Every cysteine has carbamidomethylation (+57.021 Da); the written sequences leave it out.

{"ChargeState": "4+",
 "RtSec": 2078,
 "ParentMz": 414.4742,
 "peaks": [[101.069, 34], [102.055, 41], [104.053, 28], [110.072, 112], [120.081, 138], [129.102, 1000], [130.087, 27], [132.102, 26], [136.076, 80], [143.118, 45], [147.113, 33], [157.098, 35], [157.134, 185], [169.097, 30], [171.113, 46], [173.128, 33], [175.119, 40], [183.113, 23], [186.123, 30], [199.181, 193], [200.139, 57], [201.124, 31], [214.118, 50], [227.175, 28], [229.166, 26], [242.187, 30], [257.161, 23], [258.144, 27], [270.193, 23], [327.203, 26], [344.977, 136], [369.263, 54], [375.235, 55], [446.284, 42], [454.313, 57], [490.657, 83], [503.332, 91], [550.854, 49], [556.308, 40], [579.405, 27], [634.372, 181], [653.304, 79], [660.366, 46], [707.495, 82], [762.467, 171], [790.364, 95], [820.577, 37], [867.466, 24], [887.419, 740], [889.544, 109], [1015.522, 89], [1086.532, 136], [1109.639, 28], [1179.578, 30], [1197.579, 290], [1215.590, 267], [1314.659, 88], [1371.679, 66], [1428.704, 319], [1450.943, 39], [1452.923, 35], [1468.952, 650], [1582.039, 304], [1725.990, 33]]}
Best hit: IIGGVEAKPHSRPYM [very high, 99%]
Mods: none
Formula: C74H119N21O20S
Calculated mass: 1653.8661 Da
Backbone bonds with an ion: 8 of 14
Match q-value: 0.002
Taxon: Mus musculus
Fragment annotation:
102.055	immonium E
104.053	immonium M
110.072	immonium H
136.076	immonium Y
199.181	a2
214.118	int(GGV)
227.175	b2
327.203	int(IGGV)
653.304	y5
790.364	y6
887.419	y7
1015.522	y8
1197.579	y10-H2O
1215.590	y10
1314.659	y11
1371.679	y12
1428.704	y13

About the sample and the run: organism=Mus musculus. Peptidomics of mouse enteroendocrine cells (FACS-purified NeuroD1/YFP-positive cells), gastrointestinal tissue and primary intestinal culture supernatants to identify novel gut-derived peptides. Designs include regional comparison along the gut, basal versus forskolin/IBMX/glucose-stimulated secretion, and lean versus high fat diet-fed mice. Selected candidate peptides were then tested in vivo for effects on glucose tolerance. The peptides were analyzed without enzymatic digestion. Which instrument? Q Exactive.